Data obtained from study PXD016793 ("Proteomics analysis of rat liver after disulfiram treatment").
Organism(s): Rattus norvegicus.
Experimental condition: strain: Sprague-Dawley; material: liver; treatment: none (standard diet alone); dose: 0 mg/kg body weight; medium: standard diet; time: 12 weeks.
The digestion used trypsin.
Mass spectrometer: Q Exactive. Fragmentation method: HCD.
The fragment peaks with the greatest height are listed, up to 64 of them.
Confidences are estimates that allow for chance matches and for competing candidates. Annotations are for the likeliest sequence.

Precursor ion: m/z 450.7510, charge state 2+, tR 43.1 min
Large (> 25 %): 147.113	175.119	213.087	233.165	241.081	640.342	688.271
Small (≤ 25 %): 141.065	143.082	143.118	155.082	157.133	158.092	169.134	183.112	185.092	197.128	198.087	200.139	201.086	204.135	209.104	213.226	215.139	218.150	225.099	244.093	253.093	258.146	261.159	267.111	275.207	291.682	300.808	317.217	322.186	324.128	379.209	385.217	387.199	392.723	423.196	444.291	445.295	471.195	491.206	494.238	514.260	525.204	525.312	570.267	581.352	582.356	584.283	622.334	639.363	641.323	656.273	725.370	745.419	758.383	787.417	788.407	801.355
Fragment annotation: 147.113 = y1, 200.139 = y2-H2O, 218.150 = y2, 233.165 = a2, 261.159 = b2, 317.217 = y3, 324.128 = internal-DHA, 379.209 = internal-HAVA, 423.196 = internal-DHAV, 471.195 = internal-FDHA, 525.312 = y5, 584.283 = b5, 622.334 = y6-H2O, 640.342 = y6, 787.417 = y7
Putative IDs:
1) LFDHAVAK | 99%
Mods: none; Precursor error: +1.0 ppm; Intensity explained: 31%; Bonds covered: 6 of 7; Source protein: Long-chain-fatty-acid--CoA ligase 4 (Acsl4, O35547); Location: 82-89; Measured neutral mass: 899.487 Da